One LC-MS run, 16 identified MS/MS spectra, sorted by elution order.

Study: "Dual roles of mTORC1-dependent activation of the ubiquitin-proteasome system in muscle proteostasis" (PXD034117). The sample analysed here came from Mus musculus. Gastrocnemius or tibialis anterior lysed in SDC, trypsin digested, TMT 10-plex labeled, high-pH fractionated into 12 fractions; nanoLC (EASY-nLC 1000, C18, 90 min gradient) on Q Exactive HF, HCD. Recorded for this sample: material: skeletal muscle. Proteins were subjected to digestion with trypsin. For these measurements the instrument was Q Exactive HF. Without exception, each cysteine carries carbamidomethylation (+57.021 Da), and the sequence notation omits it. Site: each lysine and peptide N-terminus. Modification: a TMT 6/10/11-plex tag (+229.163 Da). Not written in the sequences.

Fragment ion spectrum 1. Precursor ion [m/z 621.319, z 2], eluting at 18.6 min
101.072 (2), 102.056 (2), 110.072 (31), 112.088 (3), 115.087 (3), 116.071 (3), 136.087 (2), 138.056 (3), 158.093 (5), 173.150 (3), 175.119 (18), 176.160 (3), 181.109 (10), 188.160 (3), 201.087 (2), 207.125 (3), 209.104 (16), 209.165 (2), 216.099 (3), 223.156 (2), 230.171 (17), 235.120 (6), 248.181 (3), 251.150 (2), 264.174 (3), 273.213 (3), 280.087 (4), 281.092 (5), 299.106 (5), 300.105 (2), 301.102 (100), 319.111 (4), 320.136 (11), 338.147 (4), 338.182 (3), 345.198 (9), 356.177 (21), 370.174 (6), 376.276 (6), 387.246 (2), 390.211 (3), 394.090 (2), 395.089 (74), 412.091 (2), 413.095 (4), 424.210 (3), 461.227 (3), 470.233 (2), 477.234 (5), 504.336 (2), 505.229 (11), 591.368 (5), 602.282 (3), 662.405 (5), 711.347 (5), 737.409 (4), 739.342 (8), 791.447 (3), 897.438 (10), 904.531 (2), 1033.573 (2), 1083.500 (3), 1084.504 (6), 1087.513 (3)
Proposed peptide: DCPHISQR
Confidence in the match: almost certain
Cleavages seen: 7 of 7; Taxon: Mus musculus
Peak assignments:
175.119  y1+
390.211  y3+
737.409  y6+
897.438  y7+
345.198  b1+
505.229  b2+
602.282  b3+
739.342  b4+
370.174  b4++
470.233  b6++
158.093  y1-NH3+
461.227  b6-H2O++
477.234  a2+
711.347  a4+
338.182  internal-HIS
101.072  Q immonium
110.072  H immonium
112.088  R-NH3 immonium
230.171  intact tag

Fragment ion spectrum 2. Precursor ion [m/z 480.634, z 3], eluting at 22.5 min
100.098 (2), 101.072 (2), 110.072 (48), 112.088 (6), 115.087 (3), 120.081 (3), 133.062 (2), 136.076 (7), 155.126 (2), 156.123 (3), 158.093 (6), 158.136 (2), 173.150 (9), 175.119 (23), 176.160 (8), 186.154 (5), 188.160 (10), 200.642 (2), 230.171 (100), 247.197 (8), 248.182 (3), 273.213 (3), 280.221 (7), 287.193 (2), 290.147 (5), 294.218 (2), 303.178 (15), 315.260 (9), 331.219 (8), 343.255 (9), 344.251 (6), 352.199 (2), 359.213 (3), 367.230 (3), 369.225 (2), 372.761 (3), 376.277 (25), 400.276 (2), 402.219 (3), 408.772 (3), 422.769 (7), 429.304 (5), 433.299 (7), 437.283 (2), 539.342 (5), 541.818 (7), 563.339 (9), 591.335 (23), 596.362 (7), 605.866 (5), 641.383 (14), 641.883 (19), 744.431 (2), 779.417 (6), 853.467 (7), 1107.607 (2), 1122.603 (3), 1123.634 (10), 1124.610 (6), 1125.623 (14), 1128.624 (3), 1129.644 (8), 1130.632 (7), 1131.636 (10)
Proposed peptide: KAGEYGK
Confidence in the match: highly likely
Cleavages seen: 4 of 6; Taxon: Mus musculus
Peak assignments:
376.277  y1+
433.299  y2+
596.362  y3+
853.467  y6+
294.218  b1++
422.769  b4++
136.076  Y immonium
230.171  intact tag

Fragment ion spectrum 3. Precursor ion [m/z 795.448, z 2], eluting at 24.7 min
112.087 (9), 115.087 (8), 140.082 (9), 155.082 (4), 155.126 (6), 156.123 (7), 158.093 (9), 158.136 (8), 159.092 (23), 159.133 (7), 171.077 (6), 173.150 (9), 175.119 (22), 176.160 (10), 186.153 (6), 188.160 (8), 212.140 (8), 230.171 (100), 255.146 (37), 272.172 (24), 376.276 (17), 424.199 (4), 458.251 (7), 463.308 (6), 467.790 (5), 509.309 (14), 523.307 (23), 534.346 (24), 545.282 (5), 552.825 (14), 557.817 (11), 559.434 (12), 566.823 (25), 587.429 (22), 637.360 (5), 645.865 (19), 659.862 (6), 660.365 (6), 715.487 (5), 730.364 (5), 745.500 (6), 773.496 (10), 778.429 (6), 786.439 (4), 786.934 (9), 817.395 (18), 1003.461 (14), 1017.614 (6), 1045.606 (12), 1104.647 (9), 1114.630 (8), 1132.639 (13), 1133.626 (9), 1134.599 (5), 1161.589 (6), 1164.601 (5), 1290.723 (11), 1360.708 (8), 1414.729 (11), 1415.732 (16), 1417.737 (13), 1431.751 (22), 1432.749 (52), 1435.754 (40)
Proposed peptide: KGESGQSWPR
Confidence in the match: almost certain
Cleavages seen: 7 of 9; Taxon: Mus musculus
Peak assignments:
175.119  y1+
272.172  y2+
458.251  y3+
545.282  y4+
730.364  y6+
817.395  y7+
1003.461  y9+
587.429  b1+
773.496  b3+
1045.606  b6+
523.307  b6++
1132.639  b7+
566.823  b7++
659.862  b8++
158.093  y1-NH3+
255.146  y2-NH3+
1114.630  b7-H2O+
557.817  b7-H2O++
559.434  a1+
745.500  a3+
1017.614  a6+
1104.647  a7+
786.439  precursor-H2O++
786.934  precursor-NH3++
112.087  R-NH3 immonium
159.092  W immonium
230.171  intact tag
660.365  b8++ isotope

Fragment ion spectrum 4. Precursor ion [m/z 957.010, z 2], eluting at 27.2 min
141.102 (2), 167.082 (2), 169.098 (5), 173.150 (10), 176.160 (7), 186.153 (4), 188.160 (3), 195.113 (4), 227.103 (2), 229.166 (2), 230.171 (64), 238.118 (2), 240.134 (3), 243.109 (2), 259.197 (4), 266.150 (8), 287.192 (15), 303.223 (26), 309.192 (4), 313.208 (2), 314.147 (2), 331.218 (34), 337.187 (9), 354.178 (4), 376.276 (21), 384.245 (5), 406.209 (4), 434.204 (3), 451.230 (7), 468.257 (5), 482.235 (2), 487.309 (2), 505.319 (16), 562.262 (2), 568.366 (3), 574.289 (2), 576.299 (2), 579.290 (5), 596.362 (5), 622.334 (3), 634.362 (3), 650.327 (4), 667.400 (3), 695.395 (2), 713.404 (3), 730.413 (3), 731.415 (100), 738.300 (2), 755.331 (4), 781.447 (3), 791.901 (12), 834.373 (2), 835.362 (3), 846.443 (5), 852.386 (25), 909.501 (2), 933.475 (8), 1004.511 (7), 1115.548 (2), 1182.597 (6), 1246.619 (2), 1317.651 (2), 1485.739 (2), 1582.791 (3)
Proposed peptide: TPPAANQASDPEEK
Confidence in the match: almost certain
Cleavages seen: 12 of 13; Taxon: Mus musculus
Peak assignments:
376.276  y1+
505.319  y2+
634.362  y3+
731.415  y4+
846.443  y5+
933.475  y6+
1004.511  y7+
1246.619  y9+
1317.651  y10+
1485.739  y12+
1582.791  y13+
791.901  y13++
331.218  b1+
596.362  b4+
667.400  b5+
781.447  b6+
909.501  b7+
1182.597  b10+
487.309  y2-H2O+
713.404  y4-H2O+
1115.548  y8-NH3+
650.327  y10-H2O++
303.223  a1+
568.366  a4+
141.102  internal-PA-CO
169.098  internal-PA
195.113  internal-PP
227.103  internal-PE
240.134  internal-PAA
243.109  internal-NQ
266.150  internal-PPA
314.147  internal-ANQ
337.187  internal-PPAA
354.178  internal-PAAN
451.230  internal-PPAAN
482.235  internal-PAANQ
579.290  internal-PPAANQ
230.171  intact tag

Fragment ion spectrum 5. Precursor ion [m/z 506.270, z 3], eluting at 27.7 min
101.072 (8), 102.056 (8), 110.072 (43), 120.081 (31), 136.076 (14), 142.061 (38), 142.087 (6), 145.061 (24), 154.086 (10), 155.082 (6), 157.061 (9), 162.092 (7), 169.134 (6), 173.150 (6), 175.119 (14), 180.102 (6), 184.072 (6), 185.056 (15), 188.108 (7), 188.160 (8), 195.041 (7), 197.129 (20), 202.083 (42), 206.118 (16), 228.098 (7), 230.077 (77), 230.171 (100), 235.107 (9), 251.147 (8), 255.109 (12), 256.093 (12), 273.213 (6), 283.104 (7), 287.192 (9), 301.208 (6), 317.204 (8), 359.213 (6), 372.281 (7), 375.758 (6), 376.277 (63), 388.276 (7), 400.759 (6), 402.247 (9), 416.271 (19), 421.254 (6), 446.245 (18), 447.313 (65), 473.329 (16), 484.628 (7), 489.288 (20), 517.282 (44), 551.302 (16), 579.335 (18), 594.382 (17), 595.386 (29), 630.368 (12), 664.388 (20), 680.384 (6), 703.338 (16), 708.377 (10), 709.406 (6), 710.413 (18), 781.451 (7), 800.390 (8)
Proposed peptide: ESALSPGEDVQR
Confidence in the match: highly likely
Cleavages seen: 8 of 11; Taxon: Mus musculus
Peak assignments:
175.119  y1+
402.247  y3+
703.338  y6+
800.390  y7+
359.213  b1+
446.245  b2+
517.282  b3+
630.368  b4+
489.288  a3+
101.072  Q immonium
102.056  E immonium
230.171  intact tag

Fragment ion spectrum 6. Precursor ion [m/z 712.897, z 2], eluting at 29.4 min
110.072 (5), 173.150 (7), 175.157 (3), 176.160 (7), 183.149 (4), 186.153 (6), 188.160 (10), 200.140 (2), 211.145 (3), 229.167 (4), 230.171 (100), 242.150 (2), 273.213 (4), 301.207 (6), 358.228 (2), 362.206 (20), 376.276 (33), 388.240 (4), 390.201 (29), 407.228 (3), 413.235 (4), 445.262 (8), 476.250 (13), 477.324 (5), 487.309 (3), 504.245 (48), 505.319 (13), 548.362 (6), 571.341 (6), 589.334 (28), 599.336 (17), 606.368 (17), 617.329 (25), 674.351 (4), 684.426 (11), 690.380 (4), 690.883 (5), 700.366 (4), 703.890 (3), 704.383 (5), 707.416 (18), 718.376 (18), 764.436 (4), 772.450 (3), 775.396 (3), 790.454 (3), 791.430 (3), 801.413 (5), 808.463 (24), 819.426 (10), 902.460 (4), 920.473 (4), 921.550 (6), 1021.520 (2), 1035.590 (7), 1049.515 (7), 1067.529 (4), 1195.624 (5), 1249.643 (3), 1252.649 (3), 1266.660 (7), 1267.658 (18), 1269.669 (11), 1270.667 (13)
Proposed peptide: CNITTTEK
Confidence in the match: almost certain
Cleavages seen: 7 of 7; Taxon: Mus musculus
Peak assignments:
376.276  y1+
505.319  y2+
606.368  y3+
707.416  y4+
808.463  y5+
921.550  y6+
1035.590  y7+
390.201  b1+
504.245  b2+
617.329  b3+
718.376  b4+
819.426  b5+
920.473  b6+
1049.515  b7+
487.309  y2-H2O+
790.454  y5-H2O+
791.430  y5-NH3+
700.366  b4-H2O+
801.413  b5-H2O+
902.460  b6-H2O+
362.206  a1+
476.250  a2+
589.334  a3+
690.380  a4+
1021.520  a7+
703.890  precursor-H2O++
704.383  precursor-NH3++
230.171  intact tag

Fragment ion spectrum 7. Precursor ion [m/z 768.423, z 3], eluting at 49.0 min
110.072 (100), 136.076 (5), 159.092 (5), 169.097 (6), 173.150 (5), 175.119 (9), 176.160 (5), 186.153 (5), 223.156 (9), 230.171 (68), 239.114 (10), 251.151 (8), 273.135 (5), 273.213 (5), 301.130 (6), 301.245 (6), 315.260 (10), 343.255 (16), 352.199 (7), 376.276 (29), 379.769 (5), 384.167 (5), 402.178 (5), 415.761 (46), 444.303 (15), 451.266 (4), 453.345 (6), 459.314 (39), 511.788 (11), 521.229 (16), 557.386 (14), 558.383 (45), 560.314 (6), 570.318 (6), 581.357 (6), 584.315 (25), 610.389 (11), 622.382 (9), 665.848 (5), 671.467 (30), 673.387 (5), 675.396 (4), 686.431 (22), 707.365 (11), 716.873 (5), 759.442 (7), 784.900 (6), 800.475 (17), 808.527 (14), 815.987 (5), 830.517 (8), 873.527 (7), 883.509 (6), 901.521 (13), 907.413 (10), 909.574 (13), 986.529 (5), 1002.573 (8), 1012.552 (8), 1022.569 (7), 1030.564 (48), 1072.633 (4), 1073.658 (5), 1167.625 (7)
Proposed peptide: ITIENTEHYTHLVM(+15.99)K
Confidence in the match: almost certain
Cleavages seen: 12 of 14; Taxon: Mus musculus
Peak assignments:
376.276  y1+
622.382  y3+
343.255  b1+
444.303  b2+
557.386  b3+
686.431  b4+
800.475  b5+
901.521  b6+
1030.564  b7+
1167.625  b8+
584.315  b8++
665.848  b9++
784.900  b11++
459.314  y2-CH4SO+
558.383  y3-CH4SO+
671.467  y4-CH4SO+
808.527  y5-CH4SO+
909.574  y6-CH4SO+
1072.633  y7-CH4SO+
560.314  y7-NH3++
883.509  b6-H2O+
1012.552  b7-H2O+
707.365  b10-H2O++
315.260  a1+
873.527  a6+
1002.573  a7+
223.156  internal-HL-CO
239.114  internal-TH
251.151  internal-HL
273.135  internal-HY-CO
301.130  internal-HY
352.199  internal-THL
384.167  internal-HYT-H2O
402.178  internal-HYT
451.266  internal-THLV
110.072  H immonium
136.076  Y immonium
230.171  intact tag

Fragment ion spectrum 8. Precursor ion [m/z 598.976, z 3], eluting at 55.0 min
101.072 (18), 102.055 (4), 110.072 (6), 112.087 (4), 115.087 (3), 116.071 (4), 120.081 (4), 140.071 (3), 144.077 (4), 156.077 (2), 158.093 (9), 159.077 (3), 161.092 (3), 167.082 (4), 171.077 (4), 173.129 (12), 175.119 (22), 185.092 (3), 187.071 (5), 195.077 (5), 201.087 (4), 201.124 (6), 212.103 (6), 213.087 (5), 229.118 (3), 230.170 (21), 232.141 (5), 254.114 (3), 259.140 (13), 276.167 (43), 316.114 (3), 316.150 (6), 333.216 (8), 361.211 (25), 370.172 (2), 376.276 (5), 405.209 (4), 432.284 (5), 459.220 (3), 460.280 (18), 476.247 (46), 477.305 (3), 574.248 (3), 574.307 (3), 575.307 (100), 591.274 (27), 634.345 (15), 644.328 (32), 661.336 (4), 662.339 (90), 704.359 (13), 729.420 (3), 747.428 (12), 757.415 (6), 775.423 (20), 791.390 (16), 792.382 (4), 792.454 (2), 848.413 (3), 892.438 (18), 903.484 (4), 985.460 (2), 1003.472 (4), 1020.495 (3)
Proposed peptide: MVDSLQTSLDAETR
Confidence in the match: almost certain
Cleavages seen: 13 of 13
Peak assignments:
175.119  y1+
276.167  y2+
405.209  y3+
476.247  y4+
591.274  y5+
704.359  y6+
791.390  y7+
892.438  y8+
1020.495  y9+
361.211  b1+
460.280  b2+
575.307  b3+
662.339  b4+
775.423  b5+
903.484  b6+
158.093  y1-NH3+
259.140  y2-NH3+
459.220  y4-NH3+
574.248  y5-NH3+
1003.472  y9-NH3+
644.328  b4-H2O+
757.415  b5-H2O+
333.216  a1+
432.284  a2+
634.345  a4+
747.428  a5+
159.077  internal-DA-CO
173.129  internal-SL-CO
187.071  internal-DA
201.087  internal-AE
201.124  internal-SL
229.118  internal-LD
316.114  internal-DAE
316.150  internal-DSL
101.072  Q immonium
102.055  E immonium
112.087  R-NH3 immonium
230.170  intact tag

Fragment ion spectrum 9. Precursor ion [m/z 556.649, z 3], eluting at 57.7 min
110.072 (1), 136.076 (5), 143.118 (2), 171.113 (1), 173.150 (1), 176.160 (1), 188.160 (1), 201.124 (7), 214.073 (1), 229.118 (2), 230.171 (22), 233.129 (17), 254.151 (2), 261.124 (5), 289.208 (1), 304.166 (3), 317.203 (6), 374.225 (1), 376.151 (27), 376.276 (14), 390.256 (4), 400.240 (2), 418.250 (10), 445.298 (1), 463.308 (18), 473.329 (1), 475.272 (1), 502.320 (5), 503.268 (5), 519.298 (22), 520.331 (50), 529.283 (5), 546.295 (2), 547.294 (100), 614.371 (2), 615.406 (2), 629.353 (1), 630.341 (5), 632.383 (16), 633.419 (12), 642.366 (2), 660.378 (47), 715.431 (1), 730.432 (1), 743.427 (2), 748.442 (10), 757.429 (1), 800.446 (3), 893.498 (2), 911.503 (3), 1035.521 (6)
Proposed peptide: STEIPYDLGSK
Confidence in the match: almost certain
Cleavages seen: 10 of 10; Taxon: Mus musculus
Peak assignments:
376.276  y1+
463.308  y2+
520.331  y3+
633.419  y4+
748.442  y5+
911.503  y6+
317.203  b1+
418.250  b2+
547.294  b3+
660.378  b4+
757.429  b5+
1035.521  b7+
445.298  y2-H2O+
502.320  y3-H2O+
615.406  y4-H2O+
730.432  y5-H2O+
893.498  y6-H2O+
400.240  b2-H2O+
529.283  b3-H2O+
642.366  b4-H2O+
289.208  a1+
390.256  a2+
519.298  a3+
632.383  a4+
143.118  internal-LG-CO
171.113  internal-LG
201.124  internal-DL-CO
229.118  internal-DL
233.129  internal-PY-CO
261.124  internal-PY
376.151  internal-PYD
136.076  Y immonium
230.171  intact tag

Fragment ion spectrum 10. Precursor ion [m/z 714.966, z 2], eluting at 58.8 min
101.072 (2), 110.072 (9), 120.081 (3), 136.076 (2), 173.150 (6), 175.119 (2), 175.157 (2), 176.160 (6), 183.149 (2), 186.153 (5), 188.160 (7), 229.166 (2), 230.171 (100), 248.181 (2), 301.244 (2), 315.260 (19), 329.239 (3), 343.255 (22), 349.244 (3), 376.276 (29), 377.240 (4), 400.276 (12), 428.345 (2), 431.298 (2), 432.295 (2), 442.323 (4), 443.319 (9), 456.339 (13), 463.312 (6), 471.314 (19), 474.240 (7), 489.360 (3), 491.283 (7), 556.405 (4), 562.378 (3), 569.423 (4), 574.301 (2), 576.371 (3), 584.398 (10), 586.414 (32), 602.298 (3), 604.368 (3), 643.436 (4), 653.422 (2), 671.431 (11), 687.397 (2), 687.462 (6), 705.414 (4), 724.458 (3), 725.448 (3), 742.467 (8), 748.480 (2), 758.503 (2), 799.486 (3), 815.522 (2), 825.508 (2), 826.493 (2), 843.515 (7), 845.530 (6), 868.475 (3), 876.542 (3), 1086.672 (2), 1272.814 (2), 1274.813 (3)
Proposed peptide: IGALSATPLK
Confidence in the match: almost certain
Cleavages seen: 9 of 9; Taxon: Mus musculus
Peak assignments:
376.276  y1+
489.360  y2+
586.414  y3+
687.462  y4+
758.503  y5+
845.530  y6+
1086.672  y9+
343.255  b1+
400.276  b2+
471.314  b3+
584.398  b4+
671.431  b5+
742.467  b6+
843.515  b7+
653.422  b5-H2O+
724.458  b6-H2O+
825.508  b7-H2O+
315.260  a1+
443.319  a3+
556.405  a4+
643.436  a5+
815.522  a7+
230.171  intact tag

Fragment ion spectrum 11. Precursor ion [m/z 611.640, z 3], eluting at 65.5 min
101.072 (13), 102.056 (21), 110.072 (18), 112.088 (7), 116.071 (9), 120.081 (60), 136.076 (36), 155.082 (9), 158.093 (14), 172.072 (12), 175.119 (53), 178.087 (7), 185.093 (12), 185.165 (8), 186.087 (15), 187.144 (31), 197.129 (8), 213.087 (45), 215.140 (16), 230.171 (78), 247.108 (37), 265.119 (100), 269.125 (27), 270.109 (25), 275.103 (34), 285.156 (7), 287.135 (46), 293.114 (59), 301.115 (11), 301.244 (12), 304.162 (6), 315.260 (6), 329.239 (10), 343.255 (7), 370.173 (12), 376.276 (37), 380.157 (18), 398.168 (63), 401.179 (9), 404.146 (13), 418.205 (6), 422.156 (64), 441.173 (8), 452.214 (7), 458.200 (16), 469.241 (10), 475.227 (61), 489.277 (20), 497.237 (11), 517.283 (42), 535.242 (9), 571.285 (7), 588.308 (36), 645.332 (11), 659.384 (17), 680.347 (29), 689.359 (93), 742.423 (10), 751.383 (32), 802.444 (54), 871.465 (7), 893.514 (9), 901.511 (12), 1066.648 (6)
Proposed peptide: TADYAFEM(+15.99)AVSNIR
Confidence in the match: highly likely
Cleavages seen: 6 of 13; Taxon: Mus musculus
Peak assignments:
175.119  y1+
489.277  y4+
659.384  y6+
517.283  b3+
680.347  b4+
751.383  b5+
158.093  y1-NH3+
742.423  y7-CH4SO+
871.465  y8-CH4SO+
102.056  E immonium
112.088  R-NH3 immonium
120.081  F immonium
136.076  Y immonium
230.171  intact tag

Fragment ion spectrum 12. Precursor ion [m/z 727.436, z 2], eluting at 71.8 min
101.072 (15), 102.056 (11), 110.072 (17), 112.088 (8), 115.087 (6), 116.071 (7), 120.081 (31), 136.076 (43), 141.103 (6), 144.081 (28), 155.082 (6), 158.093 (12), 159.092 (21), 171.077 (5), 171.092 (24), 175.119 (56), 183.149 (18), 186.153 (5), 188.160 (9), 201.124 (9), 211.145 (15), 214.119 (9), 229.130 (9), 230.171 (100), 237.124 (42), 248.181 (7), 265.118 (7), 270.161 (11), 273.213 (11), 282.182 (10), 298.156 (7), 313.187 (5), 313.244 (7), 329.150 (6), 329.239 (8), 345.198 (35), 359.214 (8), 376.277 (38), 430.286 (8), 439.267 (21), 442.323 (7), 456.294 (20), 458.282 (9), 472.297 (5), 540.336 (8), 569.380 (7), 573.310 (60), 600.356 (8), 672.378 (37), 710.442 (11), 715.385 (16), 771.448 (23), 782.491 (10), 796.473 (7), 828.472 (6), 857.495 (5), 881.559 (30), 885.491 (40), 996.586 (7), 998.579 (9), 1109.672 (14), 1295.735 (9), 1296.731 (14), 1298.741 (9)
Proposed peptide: DLDVVNIPLAR
Confidence in the match: almost certain
Cleavages seen: 8 of 10; Taxon: Mus musculus
Peak assignments:
175.119  y1+
456.294  y4+
569.380  y5+
782.491  y7+
881.559  y8+
996.586  y9+
1109.672  y10+
345.198  b1+
458.282  b2+
573.310  b3+
672.378  b4+
771.448  b5+
885.491  b6+
998.579  b7+
158.093  y1-NH3+
229.130  y2-NH3+
439.267  y4-NH3+
430.286  a2+
857.495  a6+
282.182  internal-PLA
313.187  internal-VVN
112.088  R-NH3 immonium
230.171  intact tag

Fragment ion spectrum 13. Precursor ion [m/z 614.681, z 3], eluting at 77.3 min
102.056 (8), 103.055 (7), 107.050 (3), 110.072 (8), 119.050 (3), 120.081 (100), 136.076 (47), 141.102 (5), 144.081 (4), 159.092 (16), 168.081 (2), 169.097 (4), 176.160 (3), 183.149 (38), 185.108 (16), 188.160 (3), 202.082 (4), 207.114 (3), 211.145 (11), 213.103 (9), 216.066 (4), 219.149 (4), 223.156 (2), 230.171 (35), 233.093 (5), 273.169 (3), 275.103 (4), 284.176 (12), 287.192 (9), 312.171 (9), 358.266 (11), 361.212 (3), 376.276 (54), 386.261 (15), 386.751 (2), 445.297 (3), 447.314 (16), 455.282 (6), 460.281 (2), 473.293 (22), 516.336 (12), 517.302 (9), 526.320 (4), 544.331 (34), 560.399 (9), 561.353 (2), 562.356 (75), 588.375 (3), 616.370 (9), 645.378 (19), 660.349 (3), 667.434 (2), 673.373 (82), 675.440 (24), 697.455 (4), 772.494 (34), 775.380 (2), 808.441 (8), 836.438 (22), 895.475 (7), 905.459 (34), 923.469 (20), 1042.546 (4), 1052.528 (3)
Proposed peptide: GVSAEYSFPLWK
Confidence in the match: almost certain
Cleavages seen: 11 of 11; Taxon: Mus musculus
Peak assignments:
376.276  y1+
562.356  y2+
675.440  y3+
772.494  y4+
386.751  y4++
460.281  y5++
287.192  b1+
386.261  b2+
473.293  b3+
544.331  b4+
673.373  b5+
836.438  b6+
923.469  b7+
273.169  y2-NH3++
455.282  b3-H2O+
526.320  b4-H2O+
905.459  b7-H2O+
1052.528  b8-H2O+
358.266  a2+
445.297  a3+
516.336  a4+
645.378  a5+
808.441  a6+
895.475  a7+
183.149  internal-PL-CO
211.145  internal-PL
102.056  E immonium
120.081  F immonium
136.076  Y immonium
159.092  W immonium
230.171  intact tag

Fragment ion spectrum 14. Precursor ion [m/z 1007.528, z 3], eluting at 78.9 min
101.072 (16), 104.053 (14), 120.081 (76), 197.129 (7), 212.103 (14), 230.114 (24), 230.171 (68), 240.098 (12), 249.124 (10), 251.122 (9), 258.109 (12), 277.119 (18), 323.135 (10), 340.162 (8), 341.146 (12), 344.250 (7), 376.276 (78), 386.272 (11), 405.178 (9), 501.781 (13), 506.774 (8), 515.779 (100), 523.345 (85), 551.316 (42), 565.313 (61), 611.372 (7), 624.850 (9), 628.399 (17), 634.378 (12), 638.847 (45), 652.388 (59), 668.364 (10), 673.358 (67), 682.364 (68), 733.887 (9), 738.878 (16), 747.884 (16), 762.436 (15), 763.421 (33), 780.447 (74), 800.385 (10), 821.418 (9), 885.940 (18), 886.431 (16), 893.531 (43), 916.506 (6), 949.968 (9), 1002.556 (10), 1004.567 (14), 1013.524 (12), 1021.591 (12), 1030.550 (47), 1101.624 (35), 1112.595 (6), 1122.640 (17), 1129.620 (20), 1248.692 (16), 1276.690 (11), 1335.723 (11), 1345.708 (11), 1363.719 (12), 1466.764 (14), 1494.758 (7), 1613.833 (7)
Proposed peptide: RIEGGSSNVFSMFEQTQIQEFK
Confidence in the match: almost certain
Cleavages seen: 17 of 21
Peak assignments:
376.276  y1+
523.345  y2+
652.388  y3+
780.447  y4+
893.531  y5+
1021.591  y6+
1122.640  y7+
386.272  b1+
628.399  b3+
916.506  b7+
1030.550  b8+
515.779  b8++
1129.620  b9+
565.313  b9++
1276.690  b10+
638.847  b10++
1363.719  b11+
682.364  b11++
1494.758  b12+
747.884  b12++
821.418  b13++
885.940  b14++
949.968  b15++
634.378  y3-H2O+
762.436  y4-H2O+
763.421  y4-NH3+
1004.567  y6-NH3+
611.372  b3-NH3+
1013.524  b8-NH3+
506.774  b8-H2O++
1112.595  b9-NH3+
1345.708  b11-H2O+
673.358  b11-H2O++
738.878  b12-H2O++
1002.556  a8+
1101.624  a9+
1248.692  a10+
1335.723  a11+
1466.764  a12+
212.103  internal-QT-H2O
230.114  internal-QT
240.098  internal-EQ-H2O
249.124  internal-FE-CO
258.109  internal-EQ
277.119  internal-FE
405.178  internal-FEQ
101.072  Q immonium
104.053  M immonium
120.081  F immonium
230.171  intact tag

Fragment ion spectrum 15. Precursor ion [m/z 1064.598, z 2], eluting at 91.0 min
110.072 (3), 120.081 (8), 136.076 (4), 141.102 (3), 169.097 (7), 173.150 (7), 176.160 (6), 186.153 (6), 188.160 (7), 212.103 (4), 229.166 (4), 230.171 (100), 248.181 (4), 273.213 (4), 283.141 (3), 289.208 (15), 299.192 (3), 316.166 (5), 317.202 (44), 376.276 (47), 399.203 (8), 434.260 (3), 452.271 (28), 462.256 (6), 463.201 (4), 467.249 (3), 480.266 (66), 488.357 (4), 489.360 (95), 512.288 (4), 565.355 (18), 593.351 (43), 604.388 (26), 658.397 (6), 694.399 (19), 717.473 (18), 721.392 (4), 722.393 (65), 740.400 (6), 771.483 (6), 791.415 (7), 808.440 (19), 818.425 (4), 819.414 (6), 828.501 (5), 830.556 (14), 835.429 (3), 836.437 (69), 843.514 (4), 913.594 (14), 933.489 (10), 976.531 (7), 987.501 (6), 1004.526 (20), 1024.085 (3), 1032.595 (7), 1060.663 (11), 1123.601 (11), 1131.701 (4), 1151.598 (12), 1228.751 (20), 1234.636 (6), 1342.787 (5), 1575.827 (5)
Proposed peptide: SYLENPAFM(+15.99)LLDLK
Confidence in the match: almost certain
Cleavages seen: 13 of 13; Taxon: Mus musculus
Peak assignments:
376.276  y1+
489.360  y2+
604.388  y3+
717.473  y4+
830.556  y5+
317.202  b1+
480.266  b2+
593.351  b3+
722.393  b4+
836.437  b5+
933.489  b6+
1004.526  b7+
1151.598  b8+
913.594  y6-CH4SO+
1060.663  y7-CH4SO+
1131.701  y8-CH4SO+
1228.751  y9-CH4SO+
1342.787  y10-CH4SO+
462.256  b2-H2O+
818.425  b5-H2O+
819.414  b5-NH3+
987.501  b7-NH3+
1234.636  b9-CH4SO+
1575.827  b12-CH4SO+
289.208  a1+
452.271  a2+
565.355  a3+
694.399  a4+
808.440  a5+
976.531  a7+
1123.601  a8+
1032.595  precursor-CH4SO++
141.102  internal-PA-CO
169.097  internal-PA
212.103  internal-NP
283.141  internal-NPA
316.166  internal-PAF
463.201  internal-PAFM(+15.99)
120.081  F immonium
136.076  Y immonium
230.171  intact tag

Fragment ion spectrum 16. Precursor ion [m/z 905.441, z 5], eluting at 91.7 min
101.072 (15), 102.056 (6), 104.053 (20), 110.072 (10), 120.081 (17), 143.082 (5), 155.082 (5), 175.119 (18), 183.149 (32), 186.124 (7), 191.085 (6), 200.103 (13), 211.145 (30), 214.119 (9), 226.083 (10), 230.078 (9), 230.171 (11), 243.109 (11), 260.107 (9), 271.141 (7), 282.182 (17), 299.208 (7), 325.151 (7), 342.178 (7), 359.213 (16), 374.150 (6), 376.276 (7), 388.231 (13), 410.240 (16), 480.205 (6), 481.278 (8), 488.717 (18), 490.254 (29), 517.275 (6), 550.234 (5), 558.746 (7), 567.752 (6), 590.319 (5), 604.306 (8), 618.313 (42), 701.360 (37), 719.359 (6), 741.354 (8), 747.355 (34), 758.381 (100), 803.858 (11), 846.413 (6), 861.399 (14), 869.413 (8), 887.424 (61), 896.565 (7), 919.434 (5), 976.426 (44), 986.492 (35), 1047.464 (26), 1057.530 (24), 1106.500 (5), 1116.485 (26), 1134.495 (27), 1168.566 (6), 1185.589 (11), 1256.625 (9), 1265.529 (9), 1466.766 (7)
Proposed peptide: EMQENDASMQNVVFDYLHATAFQGTPLAQAVEGPSENVR
Confidence in the match: almost certain
Cleavages seen: 21 of 38; Taxon: Mus musculus
Peak assignments:
175.119  y1+
388.231  y3+
517.275  y4+
604.306  y5+
701.360  y6+
758.381  y7+
887.424  y8+
986.492  y9+
1057.530  y10+
1185.589  y11+
1256.625  y12+
1466.766  y14+
359.213  b1+
490.254  b2+
618.313  b3+
747.355  b4+
861.399  b5+
976.426  b6+
1047.464  b7+
1134.495  b8+
1265.529  b9+
342.178  y6-H2O++
741.354  y7-NH3+
869.413  y8-H2O+
1168.566  y11-NH3+
1116.485  b8-H2O+
590.319  a3+
719.359  a4+
1106.500  a8+
155.082  internal-GP
183.149  internal-PL-CO
186.124  internal-NV-CO
200.103  internal-AQ
211.145  internal-PL
214.119  internal-NV
230.078  internal-ND
243.109  internal-QN
260.107  internal-MQ
271.141  internal-AQA
282.182  internal-PLA
374.150  internal-MQN
410.240  internal-PLAQ
481.278  internal-PLAQA
101.072  Q immonium
102.056  E immonium
104.053  M immonium
110.072  H immonium
120.081  F immonium
230.171  intact tag